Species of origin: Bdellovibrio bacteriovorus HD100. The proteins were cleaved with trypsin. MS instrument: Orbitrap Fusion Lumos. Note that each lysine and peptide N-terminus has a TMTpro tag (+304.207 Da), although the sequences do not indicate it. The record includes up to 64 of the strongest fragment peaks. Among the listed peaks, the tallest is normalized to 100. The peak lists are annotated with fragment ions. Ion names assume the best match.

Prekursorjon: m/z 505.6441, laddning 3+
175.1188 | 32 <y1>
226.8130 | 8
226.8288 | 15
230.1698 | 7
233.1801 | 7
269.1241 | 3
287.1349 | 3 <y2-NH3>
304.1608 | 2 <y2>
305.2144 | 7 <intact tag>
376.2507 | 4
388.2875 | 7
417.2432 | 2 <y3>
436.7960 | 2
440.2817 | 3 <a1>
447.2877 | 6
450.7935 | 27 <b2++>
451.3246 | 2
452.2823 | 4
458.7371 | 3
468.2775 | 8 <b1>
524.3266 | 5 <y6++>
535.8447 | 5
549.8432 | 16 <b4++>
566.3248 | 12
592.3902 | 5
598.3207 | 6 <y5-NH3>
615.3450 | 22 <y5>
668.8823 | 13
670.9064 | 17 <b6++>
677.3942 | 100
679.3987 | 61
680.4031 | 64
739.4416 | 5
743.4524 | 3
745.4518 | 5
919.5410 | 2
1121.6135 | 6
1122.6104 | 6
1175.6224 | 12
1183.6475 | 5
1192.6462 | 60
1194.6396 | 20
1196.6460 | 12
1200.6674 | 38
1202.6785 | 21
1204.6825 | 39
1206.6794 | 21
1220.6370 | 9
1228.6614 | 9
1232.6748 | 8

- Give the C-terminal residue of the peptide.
  R, arginine.

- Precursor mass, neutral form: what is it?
  Subtract 1.00728 from the m/z and multiply the result by 3: 1513.910 Da.

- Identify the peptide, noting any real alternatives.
  YKPTIER
Confidence: 0.98

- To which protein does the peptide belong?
  Peptidase, M16 family (Bd1078, Q6MNZ4), residues 465 to 471.

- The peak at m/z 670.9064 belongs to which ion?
  The peak at m/z 670.9064 belongs to b6++, i.e. the first 6 residues (YKPTIE), charge 2+.

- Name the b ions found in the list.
  b1, b2, b4 and b6.